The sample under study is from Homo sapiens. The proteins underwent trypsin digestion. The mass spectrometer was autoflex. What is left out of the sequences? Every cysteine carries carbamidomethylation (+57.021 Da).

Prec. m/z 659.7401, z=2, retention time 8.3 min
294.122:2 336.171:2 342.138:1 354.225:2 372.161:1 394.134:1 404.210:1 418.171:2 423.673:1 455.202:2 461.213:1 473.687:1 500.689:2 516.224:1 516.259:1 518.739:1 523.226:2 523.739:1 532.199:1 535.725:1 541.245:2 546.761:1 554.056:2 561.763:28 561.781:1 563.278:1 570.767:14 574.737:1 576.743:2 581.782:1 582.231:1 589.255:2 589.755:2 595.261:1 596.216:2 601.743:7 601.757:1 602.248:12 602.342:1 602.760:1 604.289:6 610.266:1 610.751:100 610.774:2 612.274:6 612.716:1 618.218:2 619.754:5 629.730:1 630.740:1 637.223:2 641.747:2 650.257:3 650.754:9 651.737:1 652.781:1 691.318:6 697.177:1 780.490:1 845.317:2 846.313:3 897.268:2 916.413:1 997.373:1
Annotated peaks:
p-H3PO4 2+	610.75
y5	604.29
y6	691.32
b7-H3PO4	845.32
b5-H2O	697.18
Ranking:
1. S(+79.97)RS(+79.97)HSPMSNR: medium
2. S(+79.97)RSHS(+79.97)PMSNR: very low
Neutral mass: 1317.466 Da